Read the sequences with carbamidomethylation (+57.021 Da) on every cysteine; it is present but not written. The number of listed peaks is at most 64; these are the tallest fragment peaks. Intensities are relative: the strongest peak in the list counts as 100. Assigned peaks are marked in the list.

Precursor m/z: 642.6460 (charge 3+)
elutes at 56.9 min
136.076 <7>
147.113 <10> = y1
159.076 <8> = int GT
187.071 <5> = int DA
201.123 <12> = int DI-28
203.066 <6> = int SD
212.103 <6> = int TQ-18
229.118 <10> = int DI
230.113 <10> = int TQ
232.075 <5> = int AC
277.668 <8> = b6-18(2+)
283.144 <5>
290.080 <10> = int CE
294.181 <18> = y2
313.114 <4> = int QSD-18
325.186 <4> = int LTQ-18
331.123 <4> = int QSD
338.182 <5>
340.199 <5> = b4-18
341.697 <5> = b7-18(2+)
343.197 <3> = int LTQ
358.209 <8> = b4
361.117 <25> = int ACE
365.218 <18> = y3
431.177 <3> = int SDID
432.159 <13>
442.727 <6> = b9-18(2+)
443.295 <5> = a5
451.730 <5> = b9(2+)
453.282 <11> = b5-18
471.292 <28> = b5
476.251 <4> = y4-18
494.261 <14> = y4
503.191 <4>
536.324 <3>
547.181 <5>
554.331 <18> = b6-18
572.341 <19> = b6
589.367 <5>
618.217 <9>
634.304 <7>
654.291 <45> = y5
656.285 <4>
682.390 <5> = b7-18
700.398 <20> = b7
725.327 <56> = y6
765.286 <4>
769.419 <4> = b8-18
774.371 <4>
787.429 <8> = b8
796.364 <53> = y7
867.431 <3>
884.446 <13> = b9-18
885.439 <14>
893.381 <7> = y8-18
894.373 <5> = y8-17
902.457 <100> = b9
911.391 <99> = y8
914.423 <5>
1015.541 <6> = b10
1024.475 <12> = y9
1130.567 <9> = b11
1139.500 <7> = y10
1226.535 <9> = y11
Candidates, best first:
* KAGTLTQSDIDAACEAFK 99%
Modifications: only the fixed ones
Elemental formula: C81H132N22O30S
Theoretical neutral mass: 1924.9200 Da
Matched intensity: 89%
Cleavages seen: 14 of 17
Organism: Segatella baroniae
Neutral mass: 1924.916 Da
Stretches of unproven order: K1-T4

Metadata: Sample origin: Segatella baroniae B14. The sample: strain: B14; material: cells; medium: M2-B. Protease: trypsin. Instrument used: Q Exactive HF. Fragmentation used: HCD.